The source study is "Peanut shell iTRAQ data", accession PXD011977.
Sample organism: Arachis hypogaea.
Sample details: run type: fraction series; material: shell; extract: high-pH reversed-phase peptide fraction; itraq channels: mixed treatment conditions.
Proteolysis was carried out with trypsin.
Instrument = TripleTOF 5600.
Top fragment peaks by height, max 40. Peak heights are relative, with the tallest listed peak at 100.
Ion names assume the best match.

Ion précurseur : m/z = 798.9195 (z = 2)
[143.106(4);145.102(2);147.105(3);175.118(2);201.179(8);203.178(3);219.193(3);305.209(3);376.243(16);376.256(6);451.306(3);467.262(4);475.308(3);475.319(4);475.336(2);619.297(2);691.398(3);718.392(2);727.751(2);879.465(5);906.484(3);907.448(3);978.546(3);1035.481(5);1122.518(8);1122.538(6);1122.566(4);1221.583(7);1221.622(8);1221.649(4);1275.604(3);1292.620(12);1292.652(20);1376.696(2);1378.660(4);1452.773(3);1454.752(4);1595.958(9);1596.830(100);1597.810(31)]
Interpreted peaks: 175.118 -> y1 +R; 718.392 -> y7; 1035.481 -> y10 +EGM; 1122.518 -> y11 +S; 1221.583 -> y12 +V; 376.256 -> b1 +[+304.2054]-A; 475.319 -> b2 +V; 691.398 -> b4 +SE; 879.465 -> b6 +GM; 1596.830 -> parent
Rank 1: [+304.2054]-AVSEGMVGQTSAR (0.90)
Mods: an iTRAQ 8-plex tag on the N-terminus | Error: +0.0 ppm | Cleavages seen: 6 of 12 | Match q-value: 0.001 | Precursor neutral mass: 1595.824 Da | Order not shown by the fragments: G5-M6, V7-A12